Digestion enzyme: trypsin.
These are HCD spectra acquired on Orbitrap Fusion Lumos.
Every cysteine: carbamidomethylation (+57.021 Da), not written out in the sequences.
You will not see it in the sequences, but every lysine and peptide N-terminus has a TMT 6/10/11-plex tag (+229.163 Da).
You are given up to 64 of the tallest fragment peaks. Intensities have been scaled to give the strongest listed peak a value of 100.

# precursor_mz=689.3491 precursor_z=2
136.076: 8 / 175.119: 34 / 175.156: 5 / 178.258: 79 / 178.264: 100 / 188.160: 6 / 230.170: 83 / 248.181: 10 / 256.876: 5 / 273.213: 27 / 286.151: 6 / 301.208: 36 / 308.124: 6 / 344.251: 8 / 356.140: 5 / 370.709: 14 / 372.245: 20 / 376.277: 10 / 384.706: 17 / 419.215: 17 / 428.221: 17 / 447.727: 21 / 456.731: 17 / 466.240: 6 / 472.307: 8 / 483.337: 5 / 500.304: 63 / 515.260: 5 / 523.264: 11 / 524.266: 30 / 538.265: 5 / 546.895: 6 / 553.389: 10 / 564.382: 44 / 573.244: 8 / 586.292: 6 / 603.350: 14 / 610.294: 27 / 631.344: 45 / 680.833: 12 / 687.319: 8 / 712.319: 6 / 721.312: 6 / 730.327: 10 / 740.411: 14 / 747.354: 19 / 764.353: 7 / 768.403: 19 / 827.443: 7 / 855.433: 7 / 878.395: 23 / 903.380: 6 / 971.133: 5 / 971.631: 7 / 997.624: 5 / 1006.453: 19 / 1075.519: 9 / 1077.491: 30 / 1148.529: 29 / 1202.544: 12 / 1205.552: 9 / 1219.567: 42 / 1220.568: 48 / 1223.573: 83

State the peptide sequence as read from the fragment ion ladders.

The 2+ precursor ion, m/z 689.3491, has neutral mass 1376.684 Da.

y series read C-terminus first; origin at water plus a proton (19.018):
y1 175.119: +156.101 = R
y3 466.240: +291.121 = a gap, perhaps Q + Y
y4 523.264: +57.024 = G
y5 610.294: +87.030 = S
y6 747.354: +137.060 = H
y7 878.395: +131.041 = M
y8 1006.453: +128.058 = Q
y9 1077.491: +71.038 = A
Gap from the last y ion to MH+: 300.20 = A with the terminal +229.16

In the b series, reading runs from the N-terminus and begins at a proton (1.007):
b1 301.208: +300.201 = A with the terminal +229.16
b2 372.245: +71.037 = A
b3 500.304: +128.059 = Q
b4 631.344: +131.040 = M
b5 768.403: +137.059 = H
b6 855.433: +87.030 = S
b8 1075.519: +220.086 = a gap, perhaps G + Y
Subtract the last b ion from the whole peptide (MH+, less water): 284.16 = a gap, perhaps Q + R

The complement of y 466.240 lies 163.06 from b 1075.519: Y
The complement of y 175.119 lies 128.06 from b 1075.519: Q

The matched peptide is AAQMHSGYQR, calculated mass 1376.682 Da.

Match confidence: confident
Labelled peaks:
- 230.170: tag ion
- 500.304: b3+
- 631.344: b4+
- 301.208: b1+
- 175.119: y1+
- 1077.491: y9+
- 273.213: a1+
- 610.294: y5+
- 878.395: y7+
- 447.727: b7-H2O++
- 372.245: b2+
- 1006.453: y8+
- 747.354: y6+
- 768.403: b5+
- 384.706: b5++
- 456.731: b7++
- 419.215: b6-H2O++
- 428.221: b6++
- 603.350: a4+
- 740.411: a5+
- 680.833: precursor-NH3++
- 523.264: y4+
- 730.327: y6-NH3+
- 1075.519: b8+
- 472.307: a3+
- 136.076: Imm-Y
- 344.251: a2+
- 855.433: b6+
- 827.443: a6+
- 286.151: y2-NH3+
- 308.124: internal SGY
- 466.240: y3+
- 538.265: b8++
- 356.140: internal MHS